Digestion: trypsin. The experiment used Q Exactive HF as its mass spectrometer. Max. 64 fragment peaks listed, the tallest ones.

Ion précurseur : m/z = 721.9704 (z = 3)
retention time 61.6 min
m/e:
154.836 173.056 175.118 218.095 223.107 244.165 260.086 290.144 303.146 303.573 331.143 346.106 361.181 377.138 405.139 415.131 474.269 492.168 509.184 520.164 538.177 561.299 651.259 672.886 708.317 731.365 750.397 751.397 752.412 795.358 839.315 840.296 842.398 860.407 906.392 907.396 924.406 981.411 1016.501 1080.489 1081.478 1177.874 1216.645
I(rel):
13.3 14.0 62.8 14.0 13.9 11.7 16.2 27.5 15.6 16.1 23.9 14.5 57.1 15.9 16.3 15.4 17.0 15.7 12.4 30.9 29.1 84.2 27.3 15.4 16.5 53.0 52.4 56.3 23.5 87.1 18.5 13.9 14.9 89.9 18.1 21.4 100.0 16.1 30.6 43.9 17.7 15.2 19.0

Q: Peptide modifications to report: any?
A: Yes, it is modified: deamidation on N1, propionamide on C10 and oxidation on M15.

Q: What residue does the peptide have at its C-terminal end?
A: Arginine (R)

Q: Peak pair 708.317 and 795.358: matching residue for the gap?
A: Difference 87.041, in line with serine (S) (residue mass 87.032).

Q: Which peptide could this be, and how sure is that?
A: N[Deamidated]GSYDIGMAC[Propionamide]GVESM[Oxidation]SLADR (firm)

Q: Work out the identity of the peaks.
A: b2 (173.056), y1 (175.118), b3 (260.086), y2 (290.144), internal C[Propionamide]GV (331.143), y3 (361.181), b4-18 (405.139), y4 (474.269), b5-18 (520.164), b5 (538.177), y5 (561.299), b6 (651.259), y6 (708.317), y7-64 (731.365), y7 (795.358), b8 (839.315), y8-64 (860.407), y8-18 (906.392), y8-17 (907.396), y8 (924.406), y10-64 (1016.501), y10 (1080.489)

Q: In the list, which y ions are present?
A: y1, y2, y3, y4, y5, y6, y7, y8 and y10.

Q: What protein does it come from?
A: Acetyl-CoA acyltransferase 1 (ACAA1, Q3ZC41), residues 139 to 158.